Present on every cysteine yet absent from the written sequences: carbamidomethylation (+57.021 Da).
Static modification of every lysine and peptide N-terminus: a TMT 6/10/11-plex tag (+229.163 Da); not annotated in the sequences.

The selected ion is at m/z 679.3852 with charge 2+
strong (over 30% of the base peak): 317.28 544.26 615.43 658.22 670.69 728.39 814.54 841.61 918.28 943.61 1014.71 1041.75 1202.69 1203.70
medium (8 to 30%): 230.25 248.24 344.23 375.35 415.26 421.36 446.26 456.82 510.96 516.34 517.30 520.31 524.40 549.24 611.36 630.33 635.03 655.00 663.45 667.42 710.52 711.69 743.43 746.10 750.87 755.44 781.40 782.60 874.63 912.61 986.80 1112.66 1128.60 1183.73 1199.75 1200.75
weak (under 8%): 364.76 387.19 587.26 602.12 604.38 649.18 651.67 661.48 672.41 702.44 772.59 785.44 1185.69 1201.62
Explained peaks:
317.28,y3
344.23,b1
387.19,a2
415.26,b2
446.26,y4
516.34,a3
517.30,y5
544.26,b3
587.26,a4
615.43,b4
630.33,y6
670.69,p-H2O²⁺
710.52,b5-H2O
728.39,b5
743.43,y7
814.54,y8
841.61,b6
912.61,b7
943.61,y9
1014.71,y10
1041.75,b8
1112.66,b9
1183.73,b10
Putative peptide: NAEALLAEAAR
Estimated probability: 0.99
Not ruled out: nothing close
Formula: C55[13C]4H101N16[15N]O19
Theoretical neutral mass: 1356.7564 Da
Share of listed intensity explained: 55%
Bond coverage: 10 of 10
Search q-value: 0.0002
From protein: Myotubularin-related protein 2 (PAPYR_3456, A0ABQ8UMM0)
Position in protein: 2254-2264
Organism: Paratrimastix pyriformis
Residues whose order the peaks leave open: none

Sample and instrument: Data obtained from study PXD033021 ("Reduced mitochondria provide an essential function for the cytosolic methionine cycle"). The analysed material came from Paratrimastix pyriformis. Sample details: material: cells; tmt channels: differential centrifugation subcellular fractions (LOPIT). Protease: trypsin. How were the spectra acquired? On Orbitrap Fusion, using CID. Fragment masses are of low resolution, good to about 0.5 m/z.